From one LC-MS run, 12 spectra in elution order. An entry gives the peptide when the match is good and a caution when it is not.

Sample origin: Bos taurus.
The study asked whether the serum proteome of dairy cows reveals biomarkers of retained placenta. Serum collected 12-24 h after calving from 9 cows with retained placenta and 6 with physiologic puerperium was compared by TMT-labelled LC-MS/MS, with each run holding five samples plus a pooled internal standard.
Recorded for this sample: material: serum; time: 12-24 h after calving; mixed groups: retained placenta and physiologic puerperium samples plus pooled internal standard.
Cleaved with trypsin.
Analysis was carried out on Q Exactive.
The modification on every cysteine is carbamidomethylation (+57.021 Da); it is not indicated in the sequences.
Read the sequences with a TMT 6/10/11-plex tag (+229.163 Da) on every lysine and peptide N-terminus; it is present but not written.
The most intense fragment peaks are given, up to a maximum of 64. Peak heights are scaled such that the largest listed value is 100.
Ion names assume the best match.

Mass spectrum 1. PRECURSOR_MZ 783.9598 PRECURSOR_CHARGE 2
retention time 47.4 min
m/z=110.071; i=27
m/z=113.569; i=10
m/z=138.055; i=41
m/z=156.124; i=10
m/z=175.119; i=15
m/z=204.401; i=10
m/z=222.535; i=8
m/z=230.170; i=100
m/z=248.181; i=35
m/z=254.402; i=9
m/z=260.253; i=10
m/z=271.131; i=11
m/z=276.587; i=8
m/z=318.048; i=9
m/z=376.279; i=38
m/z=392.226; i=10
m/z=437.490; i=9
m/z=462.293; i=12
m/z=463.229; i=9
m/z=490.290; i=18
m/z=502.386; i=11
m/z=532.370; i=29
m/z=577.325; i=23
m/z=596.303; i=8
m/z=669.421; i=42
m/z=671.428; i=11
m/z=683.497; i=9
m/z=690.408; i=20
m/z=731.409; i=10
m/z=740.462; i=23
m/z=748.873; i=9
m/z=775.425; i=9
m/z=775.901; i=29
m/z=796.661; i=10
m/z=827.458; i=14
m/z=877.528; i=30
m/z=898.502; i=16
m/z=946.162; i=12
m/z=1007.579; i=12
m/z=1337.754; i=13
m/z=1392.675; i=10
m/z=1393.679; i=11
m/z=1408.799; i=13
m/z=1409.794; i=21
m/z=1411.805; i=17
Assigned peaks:
376.279	y1
532.370	y3
669.421	y4
740.462	y5
877.528	y6
490.290	b2
577.325	b3
690.408	b4
827.458	b5
898.502	b6
462.293	a2
110.071	Imm-H
230.170	intact tag
Matches:
  PYSIHAHGVK (very high)
Elemental formula: C67[13C]8H117N17[15N]2O17; Monoisotopic mass: 1565.9084 Da; Precursor neutral mass: 1565.905 Da

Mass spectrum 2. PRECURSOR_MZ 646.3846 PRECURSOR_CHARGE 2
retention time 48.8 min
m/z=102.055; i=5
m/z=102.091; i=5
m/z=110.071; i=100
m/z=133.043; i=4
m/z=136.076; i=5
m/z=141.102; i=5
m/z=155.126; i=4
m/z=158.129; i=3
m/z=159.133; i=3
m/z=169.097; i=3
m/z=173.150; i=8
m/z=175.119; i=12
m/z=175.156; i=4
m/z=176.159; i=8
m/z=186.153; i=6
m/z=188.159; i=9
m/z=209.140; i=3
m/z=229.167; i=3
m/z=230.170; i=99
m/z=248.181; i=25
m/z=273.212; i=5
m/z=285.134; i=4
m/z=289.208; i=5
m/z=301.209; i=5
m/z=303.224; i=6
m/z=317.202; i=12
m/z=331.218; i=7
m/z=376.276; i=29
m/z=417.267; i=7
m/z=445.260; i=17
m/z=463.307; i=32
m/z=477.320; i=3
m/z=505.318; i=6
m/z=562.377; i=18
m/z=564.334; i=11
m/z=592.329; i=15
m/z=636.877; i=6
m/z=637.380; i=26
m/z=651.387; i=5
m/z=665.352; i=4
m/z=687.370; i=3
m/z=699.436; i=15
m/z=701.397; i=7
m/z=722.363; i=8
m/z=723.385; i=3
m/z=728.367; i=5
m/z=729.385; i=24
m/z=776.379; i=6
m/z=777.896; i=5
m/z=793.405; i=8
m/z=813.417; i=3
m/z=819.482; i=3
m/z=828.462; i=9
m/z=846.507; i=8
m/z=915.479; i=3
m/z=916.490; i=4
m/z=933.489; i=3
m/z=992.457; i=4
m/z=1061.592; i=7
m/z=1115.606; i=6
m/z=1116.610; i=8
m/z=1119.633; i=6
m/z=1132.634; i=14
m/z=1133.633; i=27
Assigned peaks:
376.276	y1
463.307	y2
562.377	y3
699.436	y4
846.507	y5
317.202	b1
445.260	b2
592.329	b3
729.385	b4
828.462	b5
915.479	b6
289.208	a1
417.267	a2
564.334	a3
701.397	a4
636.877	p-H2O++
285.134	internal FH
110.071	Imm-H
230.170	intact tag
637.380	p-H2O++ isotope
916.490	b6 isotope
Matches:
  SQFHVSK as its M+1 isotope (very high)
Elemental formula: C53[13C]8H97N13[15N]2O15; Monoisotopic mass: 1289.7498 Da; Precursor neutral mass: 1290.755 Da (M+1 peak)

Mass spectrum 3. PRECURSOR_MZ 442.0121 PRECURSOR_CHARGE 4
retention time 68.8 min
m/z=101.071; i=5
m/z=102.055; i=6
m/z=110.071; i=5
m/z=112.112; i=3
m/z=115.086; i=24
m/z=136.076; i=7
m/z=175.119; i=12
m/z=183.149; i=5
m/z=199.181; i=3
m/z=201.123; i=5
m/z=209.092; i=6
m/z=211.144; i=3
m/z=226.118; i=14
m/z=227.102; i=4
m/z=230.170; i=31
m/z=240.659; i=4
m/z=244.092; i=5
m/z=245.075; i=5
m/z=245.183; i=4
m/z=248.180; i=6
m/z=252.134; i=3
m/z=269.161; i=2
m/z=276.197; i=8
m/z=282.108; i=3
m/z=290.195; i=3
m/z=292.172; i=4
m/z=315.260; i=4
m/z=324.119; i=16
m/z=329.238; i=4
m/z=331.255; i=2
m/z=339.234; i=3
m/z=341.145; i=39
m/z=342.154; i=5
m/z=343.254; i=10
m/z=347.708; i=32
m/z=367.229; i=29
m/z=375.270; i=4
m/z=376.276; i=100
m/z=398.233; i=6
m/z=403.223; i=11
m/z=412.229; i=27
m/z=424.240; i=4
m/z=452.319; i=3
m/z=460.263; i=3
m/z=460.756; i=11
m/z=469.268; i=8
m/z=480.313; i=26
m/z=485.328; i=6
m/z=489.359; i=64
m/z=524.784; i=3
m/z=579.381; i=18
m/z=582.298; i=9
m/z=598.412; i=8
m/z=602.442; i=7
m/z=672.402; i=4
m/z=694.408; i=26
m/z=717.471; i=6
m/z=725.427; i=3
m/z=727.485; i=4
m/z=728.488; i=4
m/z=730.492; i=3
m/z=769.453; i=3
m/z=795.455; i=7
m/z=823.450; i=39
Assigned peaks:
376.276	y1
489.359	y2
245.183	y2++
602.442	y3
717.471	y4
367.229	b1
480.313	b2
240.659	b2++
579.381	b3
290.195	b3++
694.408	b4
347.708	b4++
823.450	b5
412.229	b5++
460.756	b6++
524.784	b7++
582.298	b8++
403.223	b5-H2O++
339.234	a1
452.319	a2
795.455	a5
209.092	internal EP-H2O
226.118	internal PQ
227.102	internal EP
244.092	internal QN[Deamidated]
245.075	internal DE
341.145	internal PQN[Deamidated]
101.071	Imm-Q
102.055	Imm-E
110.071	Imm-H
230.170	intact tag
Matches:
  HLVDEPQN[Deamidated]LIK (very high)
Elemental formula: C74[13C]8H135N17[15N]2O23; Monoisotopic mass: 1764.0187 Da; Precursor neutral mass: 1764.019 Da

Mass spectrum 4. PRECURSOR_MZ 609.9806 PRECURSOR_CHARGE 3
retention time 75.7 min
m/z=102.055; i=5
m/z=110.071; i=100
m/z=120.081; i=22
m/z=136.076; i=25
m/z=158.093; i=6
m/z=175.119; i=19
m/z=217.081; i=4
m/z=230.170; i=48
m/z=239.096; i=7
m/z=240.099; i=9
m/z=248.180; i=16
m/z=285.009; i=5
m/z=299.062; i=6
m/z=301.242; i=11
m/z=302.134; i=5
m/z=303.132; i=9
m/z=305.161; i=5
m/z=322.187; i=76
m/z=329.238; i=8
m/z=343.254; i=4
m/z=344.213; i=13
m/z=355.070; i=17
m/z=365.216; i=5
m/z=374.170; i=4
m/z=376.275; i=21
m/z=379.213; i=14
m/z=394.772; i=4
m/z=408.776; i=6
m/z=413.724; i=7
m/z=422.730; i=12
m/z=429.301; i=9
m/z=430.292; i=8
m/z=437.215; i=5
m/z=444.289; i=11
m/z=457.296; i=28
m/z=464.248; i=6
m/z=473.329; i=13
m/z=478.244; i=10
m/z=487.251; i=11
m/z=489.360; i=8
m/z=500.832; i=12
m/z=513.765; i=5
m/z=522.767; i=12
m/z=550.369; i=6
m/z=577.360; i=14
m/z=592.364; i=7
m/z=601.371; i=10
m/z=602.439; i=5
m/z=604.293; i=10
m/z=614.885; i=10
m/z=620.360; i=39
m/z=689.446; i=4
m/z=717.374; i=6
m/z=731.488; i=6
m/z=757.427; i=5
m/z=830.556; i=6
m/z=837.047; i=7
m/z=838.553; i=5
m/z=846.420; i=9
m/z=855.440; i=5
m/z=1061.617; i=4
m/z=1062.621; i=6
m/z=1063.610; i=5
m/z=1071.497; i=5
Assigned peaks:
175.119	y1
322.187	y2
437.215	y3
855.440	y7
344.213	b1
457.296	b2
620.360	b3
757.427	b4
379.213	b4++
422.730	b5++
487.251	b6++
522.767	b7++
158.093	y1-NH3
305.161	y2-NH3
413.724	b5-H2O++
478.244	b6-H2O++
513.765	b7-H2O++
429.301	a2
592.364	a3
217.081	internal SE
102.055	Imm-E
110.071	Imm-H
120.081	Imm-F
136.076	Imm-Y
230.170	intact tag
Matches:
  NLYHSEAFSIN[Deamidated]FR (very high)
Elemental formula: C81[13C]4H123N20[15N]O24; Monoisotopic mass: 1826.9154 Da; Precursor neutral mass: 1826.920 Da

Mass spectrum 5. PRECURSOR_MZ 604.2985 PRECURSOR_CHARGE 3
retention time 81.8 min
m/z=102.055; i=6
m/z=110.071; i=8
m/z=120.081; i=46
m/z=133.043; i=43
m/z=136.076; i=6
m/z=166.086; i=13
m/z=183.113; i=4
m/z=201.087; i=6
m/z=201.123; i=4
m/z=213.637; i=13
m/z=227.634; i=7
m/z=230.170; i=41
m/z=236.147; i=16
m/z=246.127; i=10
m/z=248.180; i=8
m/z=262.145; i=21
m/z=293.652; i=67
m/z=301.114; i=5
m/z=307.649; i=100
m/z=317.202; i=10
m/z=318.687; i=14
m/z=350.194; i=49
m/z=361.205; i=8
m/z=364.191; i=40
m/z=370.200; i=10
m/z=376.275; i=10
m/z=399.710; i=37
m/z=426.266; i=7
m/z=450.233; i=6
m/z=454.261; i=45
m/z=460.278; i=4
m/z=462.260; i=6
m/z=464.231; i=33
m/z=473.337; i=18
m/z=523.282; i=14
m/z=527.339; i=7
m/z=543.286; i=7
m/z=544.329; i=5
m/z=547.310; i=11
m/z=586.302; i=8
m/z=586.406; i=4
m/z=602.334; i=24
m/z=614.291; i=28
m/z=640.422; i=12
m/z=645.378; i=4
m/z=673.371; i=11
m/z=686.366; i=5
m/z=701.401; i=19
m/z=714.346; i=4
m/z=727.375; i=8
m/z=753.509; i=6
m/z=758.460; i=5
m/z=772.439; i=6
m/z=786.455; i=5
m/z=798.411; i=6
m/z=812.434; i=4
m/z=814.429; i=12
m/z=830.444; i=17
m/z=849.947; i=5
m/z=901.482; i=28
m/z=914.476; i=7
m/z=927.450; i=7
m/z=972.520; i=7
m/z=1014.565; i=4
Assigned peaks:
166.086	y1
370.200	b5++
462.260	b7++
714.346	b12++
110.071	Imm-H
120.081	Imm-F
230.170	intact tag
Matches:
  VDGHTLASSNTDFAF (low)
Precursor neutral mass: 1809.874 Da

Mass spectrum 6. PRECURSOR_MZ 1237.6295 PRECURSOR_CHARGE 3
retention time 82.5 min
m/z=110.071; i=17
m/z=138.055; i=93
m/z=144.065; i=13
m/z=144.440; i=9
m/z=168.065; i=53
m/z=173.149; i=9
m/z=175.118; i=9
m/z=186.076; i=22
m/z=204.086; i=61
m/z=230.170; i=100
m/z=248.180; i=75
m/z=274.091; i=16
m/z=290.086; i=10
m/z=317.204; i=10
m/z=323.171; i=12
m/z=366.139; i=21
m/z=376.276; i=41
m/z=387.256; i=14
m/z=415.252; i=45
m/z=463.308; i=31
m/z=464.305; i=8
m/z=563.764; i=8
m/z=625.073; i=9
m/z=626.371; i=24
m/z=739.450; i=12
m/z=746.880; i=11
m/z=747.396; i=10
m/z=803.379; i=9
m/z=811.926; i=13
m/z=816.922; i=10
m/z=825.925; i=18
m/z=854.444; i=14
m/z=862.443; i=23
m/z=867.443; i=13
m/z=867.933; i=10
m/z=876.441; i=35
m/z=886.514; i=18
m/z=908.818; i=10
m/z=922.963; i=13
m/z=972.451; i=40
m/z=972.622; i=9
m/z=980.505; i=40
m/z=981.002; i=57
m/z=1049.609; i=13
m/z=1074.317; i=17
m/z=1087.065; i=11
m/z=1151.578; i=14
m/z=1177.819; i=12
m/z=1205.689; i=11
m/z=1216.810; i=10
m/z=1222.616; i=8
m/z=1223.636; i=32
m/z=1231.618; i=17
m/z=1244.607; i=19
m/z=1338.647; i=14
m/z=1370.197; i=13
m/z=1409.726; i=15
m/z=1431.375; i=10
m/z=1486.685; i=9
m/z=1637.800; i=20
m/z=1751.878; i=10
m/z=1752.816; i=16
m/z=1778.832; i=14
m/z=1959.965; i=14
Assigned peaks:
376.276	y1
463.308	y2
626.371	y3
739.450	y4
886.514	y5
1223.636	y8
1338.647	y9
1409.726	y10
1637.800	y12
1959.965	y15
980.505	y15++
1370.197	y20++
415.252	b2
972.451	b7
746.880	b9++
825.925	b11++
1751.878	b12
876.441	b12++
1151.578	b17++
1244.607	b19++
1486.685	b23++
922.963	y14-H2O++
816.922	b11-H2O++
867.443	b12-H2O++
867.933	b12-NH3++
387.256	a2
1231.618	p-H2O+++
323.171	internal PPQ
230.170	intact tag
981.002	y15++ isotope
Matches:
  GQPESEDKYGTTPPQLDADSSYFLYSK (very high)
Elemental formula: C158[13C]12H255N34[15N]3O55; Monoisotopic mass: 3709.8608 Da; Precursor neutral mass: 3709.867 Da; Specificity: one end was not made by the enzyme

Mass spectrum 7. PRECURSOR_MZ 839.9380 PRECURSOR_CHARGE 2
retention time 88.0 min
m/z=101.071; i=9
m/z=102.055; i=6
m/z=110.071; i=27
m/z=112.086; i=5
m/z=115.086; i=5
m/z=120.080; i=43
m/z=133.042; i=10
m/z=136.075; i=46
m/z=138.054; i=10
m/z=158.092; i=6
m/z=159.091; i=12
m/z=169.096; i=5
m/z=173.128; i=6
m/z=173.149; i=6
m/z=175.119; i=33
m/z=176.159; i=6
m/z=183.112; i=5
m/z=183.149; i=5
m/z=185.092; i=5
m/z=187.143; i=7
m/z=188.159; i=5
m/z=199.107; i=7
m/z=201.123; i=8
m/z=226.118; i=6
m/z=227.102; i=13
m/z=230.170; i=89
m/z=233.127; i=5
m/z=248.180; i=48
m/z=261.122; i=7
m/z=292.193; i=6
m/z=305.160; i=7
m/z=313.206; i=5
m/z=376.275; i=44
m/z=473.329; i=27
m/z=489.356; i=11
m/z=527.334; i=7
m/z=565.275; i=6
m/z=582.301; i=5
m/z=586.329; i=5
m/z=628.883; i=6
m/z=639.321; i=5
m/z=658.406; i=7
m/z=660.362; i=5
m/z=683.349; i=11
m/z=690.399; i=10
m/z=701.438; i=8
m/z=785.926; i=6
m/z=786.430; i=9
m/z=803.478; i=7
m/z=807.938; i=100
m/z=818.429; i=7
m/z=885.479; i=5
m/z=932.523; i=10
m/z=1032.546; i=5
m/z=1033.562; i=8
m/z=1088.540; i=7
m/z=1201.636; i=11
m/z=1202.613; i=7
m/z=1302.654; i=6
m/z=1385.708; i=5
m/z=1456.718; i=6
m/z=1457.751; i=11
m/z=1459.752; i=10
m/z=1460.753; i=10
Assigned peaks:
175.119	y1
582.301	y4
683.349	y5
1088.540	y8
158.092	y1-NH3
305.160	y2-NH3
565.275	y4-NH3
527.334	b3-CH4SO
690.399	b4-CH4SO
932.523	b6-CH4SO
807.938	p-CH4SO++
102.055	Imm-E
112.086	Imm-R-NH3
120.080	Imm-F
136.075	Imm-Y
230.170	intact tag
Matches:
  M[Oxidation]TLYLETPYFR (high)
Elemental formula: C76[13C]4H120N15[15N]O21S; Monoisotopic mass: 1677.8639 Da; Precursor neutral mass: 1677.861 Da; Specificity: one end was not made by the enzyme

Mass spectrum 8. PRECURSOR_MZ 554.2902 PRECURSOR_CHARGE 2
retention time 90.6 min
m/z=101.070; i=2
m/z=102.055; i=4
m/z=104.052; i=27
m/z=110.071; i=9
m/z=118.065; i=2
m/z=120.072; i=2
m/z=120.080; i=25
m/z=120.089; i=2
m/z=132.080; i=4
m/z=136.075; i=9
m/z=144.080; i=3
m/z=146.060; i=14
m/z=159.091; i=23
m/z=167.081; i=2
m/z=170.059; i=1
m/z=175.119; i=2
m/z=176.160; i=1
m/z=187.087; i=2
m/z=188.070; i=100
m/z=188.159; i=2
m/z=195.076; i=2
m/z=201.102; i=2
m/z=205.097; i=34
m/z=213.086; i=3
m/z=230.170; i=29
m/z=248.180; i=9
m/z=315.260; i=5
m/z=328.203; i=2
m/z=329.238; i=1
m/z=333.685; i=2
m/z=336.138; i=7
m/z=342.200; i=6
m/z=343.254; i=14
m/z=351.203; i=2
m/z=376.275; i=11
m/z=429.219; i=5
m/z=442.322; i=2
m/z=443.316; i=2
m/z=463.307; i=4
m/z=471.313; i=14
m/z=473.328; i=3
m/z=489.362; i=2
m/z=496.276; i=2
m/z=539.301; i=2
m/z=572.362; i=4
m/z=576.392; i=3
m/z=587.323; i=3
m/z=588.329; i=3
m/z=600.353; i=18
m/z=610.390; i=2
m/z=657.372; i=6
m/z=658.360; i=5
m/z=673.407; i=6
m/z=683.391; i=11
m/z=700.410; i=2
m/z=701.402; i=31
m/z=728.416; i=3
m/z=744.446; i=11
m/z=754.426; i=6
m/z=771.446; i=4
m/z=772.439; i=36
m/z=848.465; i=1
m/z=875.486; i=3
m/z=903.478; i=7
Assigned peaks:
205.097	y1
336.138	y2
343.254	b1
471.313	b2
600.353	b3
701.402	b4
772.439	b5
903.478	b6
187.087	y1-H2O
683.391	b4-H2O
754.426	b5-H2O
315.260	a1
443.316	a2
572.362	a3
673.407	a4
744.446	a5
875.486	a6
101.070	Imm-Q
102.055	Imm-E
104.052	Imm-M
159.091	Imm-W
230.170	intact tag
Matches:
  LQETAMW (very high)
Elemental formula: C47[13C]4H79N10[15N]O14S; Monoisotopic mass: 1106.5633 Da; Precursor neutral mass: 1106.566 Da; Specificity: one end was not made by the enzyme

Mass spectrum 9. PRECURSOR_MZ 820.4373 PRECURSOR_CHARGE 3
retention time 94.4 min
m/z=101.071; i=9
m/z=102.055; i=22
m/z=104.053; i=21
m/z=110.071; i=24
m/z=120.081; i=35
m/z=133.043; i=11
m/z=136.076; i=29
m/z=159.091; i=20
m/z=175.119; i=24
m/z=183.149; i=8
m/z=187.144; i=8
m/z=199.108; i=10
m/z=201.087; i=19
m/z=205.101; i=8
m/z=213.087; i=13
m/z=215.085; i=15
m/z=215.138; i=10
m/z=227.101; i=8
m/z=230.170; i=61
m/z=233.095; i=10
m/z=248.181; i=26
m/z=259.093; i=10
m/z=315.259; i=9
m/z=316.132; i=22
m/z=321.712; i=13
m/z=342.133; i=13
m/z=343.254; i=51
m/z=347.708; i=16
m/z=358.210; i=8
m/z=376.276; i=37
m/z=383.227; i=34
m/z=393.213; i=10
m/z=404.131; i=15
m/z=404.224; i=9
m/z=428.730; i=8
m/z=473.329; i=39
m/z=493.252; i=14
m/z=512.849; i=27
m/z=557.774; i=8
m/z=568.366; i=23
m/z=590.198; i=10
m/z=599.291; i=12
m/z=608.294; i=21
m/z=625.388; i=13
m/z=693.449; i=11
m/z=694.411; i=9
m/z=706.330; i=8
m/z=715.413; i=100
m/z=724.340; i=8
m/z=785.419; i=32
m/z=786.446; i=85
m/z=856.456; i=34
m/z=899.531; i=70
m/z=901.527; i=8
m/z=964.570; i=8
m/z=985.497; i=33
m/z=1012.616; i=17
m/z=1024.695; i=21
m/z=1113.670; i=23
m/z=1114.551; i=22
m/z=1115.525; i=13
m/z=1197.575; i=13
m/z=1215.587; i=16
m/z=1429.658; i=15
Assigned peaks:
175.119	y1
404.224	y4
715.413	y7
358.210	y7++
786.446	y8
899.531	y9
1012.616	y10
1113.670	y11
343.254	b1
568.366	b3
625.388	b4
785.419	b5
856.456	b6
985.497	b7
1215.587	b9
1197.575	b9-H2O
1429.658	b11-H2O
315.259	a1
187.144	internal TL-CO
199.108	internal PT
201.087	internal AE
205.101	internal TM-CO
215.085	internal TM-H2O
215.138	internal TL
233.095	internal TM
259.093	internal EQ[Deamidated]
383.227	internal LAPT
101.071	Imm-Q
102.055	Imm-E
104.053	Imm-M
133.043	Imm-C(cam)
230.170	intact tag
Matches:
  LPQGCAEQ[Deamidated]TMTLLAPTLAASR (high)
Elemental formula: C102[13C]4H180N27[15N]O34S2; Monoisotopic mass: 2458.2763 Da; Precursor neutral mass: 2458.290 Da

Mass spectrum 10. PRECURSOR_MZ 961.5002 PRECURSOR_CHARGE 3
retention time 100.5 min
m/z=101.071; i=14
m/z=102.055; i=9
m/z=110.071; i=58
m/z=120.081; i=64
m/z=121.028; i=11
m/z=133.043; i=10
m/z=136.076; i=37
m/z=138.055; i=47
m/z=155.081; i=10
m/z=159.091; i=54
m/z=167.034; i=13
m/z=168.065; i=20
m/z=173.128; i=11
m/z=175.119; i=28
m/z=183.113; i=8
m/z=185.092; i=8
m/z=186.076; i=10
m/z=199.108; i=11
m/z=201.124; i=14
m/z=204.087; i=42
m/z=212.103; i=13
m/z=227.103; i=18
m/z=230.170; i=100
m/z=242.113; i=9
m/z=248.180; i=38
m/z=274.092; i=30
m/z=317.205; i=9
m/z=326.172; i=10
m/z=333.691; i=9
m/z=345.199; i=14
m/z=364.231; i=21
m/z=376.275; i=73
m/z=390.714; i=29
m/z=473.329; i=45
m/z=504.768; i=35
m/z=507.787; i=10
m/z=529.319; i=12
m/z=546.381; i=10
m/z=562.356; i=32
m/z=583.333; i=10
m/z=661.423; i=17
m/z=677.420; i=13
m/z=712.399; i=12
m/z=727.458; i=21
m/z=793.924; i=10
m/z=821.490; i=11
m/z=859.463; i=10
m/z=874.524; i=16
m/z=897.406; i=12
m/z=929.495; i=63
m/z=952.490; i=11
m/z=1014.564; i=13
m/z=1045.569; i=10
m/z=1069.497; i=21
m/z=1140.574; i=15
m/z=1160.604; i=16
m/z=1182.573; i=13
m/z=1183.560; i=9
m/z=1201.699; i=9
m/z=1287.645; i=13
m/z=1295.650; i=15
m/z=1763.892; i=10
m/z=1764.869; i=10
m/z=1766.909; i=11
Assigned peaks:
175.119	y1
897.406	y7
1069.497	y9
1182.573	y10
1295.650	y11
727.458	b5
874.524	b6
1045.569	b8
1160.604	b9
101.071	Imm-Q
102.055	Imm-E
120.081	Imm-F
136.076	Imm-Y
230.170	intact tag
Matches:
  LSSPLFGNDVNNVLLTAEYQTSNR as its M+1 isotope (high)
Elemental formula: C123[13C]4H202N33[15N]O42; Monoisotopic mass: 2880.4820 Da; Precursor neutral mass: 2881.479 Da (M+1 peak)

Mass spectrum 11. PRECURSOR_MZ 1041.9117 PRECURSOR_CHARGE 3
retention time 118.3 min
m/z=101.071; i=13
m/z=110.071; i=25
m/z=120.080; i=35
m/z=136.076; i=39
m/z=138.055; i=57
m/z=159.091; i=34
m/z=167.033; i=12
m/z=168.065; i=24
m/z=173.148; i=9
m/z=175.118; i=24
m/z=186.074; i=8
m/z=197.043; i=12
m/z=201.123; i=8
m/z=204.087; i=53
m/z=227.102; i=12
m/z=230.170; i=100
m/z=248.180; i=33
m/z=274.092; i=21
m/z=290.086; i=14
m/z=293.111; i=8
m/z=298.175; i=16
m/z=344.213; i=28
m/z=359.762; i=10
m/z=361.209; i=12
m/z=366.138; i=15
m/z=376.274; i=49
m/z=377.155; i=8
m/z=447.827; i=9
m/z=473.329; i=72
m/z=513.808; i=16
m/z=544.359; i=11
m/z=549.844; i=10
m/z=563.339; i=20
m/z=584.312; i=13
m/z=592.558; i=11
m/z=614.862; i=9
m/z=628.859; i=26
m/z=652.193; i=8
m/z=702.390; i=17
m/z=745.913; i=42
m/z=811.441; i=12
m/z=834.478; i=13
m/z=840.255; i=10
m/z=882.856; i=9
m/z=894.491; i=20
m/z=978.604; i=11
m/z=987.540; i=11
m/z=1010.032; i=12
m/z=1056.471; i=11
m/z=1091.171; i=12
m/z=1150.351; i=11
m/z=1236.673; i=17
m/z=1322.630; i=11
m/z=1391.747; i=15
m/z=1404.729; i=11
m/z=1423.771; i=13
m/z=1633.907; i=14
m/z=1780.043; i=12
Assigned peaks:
175.118	y1
834.478	y8
1236.673	y12
344.213	b1
513.808	b5++
563.339	b6++
628.859	b7++
702.390	b8++
745.913	b9++
894.491	b12++
987.540	b14++
298.175	internal SPL
120.080	Imm-F
230.170	intact tag
Matches:
  NPNKNVMFSPLSVSMALAFLSLGAR as its M+1 isotope (high)
Elemental formula: C135[13C]8H234N34[15N]2O37S2; Monoisotopic mass: 3121.7186 Da; Precursor neutral mass: 3122.713 Da (M+1 peak)

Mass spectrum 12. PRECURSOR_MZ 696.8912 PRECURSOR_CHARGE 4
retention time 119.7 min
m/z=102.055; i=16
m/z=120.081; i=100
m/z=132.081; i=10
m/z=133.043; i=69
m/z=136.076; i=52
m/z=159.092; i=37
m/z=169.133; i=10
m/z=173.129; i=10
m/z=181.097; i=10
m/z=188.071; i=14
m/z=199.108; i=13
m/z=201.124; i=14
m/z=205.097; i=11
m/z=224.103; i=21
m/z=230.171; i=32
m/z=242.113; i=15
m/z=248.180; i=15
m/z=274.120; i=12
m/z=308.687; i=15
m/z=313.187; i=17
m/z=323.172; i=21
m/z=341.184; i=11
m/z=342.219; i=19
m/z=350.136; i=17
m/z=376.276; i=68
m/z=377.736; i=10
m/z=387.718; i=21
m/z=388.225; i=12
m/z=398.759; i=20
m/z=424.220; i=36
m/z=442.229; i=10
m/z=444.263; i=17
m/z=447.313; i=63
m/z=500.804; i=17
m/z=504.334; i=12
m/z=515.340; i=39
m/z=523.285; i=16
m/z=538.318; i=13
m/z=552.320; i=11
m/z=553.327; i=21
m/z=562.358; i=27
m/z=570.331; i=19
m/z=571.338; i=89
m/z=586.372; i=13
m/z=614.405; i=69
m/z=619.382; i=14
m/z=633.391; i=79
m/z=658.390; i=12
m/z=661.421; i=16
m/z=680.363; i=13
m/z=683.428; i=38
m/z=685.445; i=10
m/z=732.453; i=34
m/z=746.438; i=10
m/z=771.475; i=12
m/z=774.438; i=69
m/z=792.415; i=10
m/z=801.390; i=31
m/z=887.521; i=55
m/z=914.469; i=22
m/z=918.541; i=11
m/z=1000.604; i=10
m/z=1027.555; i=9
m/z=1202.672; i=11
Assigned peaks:
447.313	y2
633.391	y3
732.453	y4
515.340	b3
614.405	b4
774.438	b5
887.521	b6
1000.604	b7
1202.672	b9
308.687	y3-NH3++
746.438	a5
224.103	internal PGS-H2O
242.113	internal PGS
341.184	internal PGSV
350.136	internal SDF
442.229	internal PGSVT
120.081	Imm-F
133.043	Imm-C(cam)
136.076	Imm-Y
159.092	Imm-W
230.171	intact tag
Matches:
  ATLVCLISDFYPGSVTVVWKA (high)
Elemental formula: C125[13C]8H208N26[15N]2O34S; Monoisotopic mass: 2783.5338 Da; Precursor neutral mass: 2783.536 Da; Specificity: one end was not made by the enzyme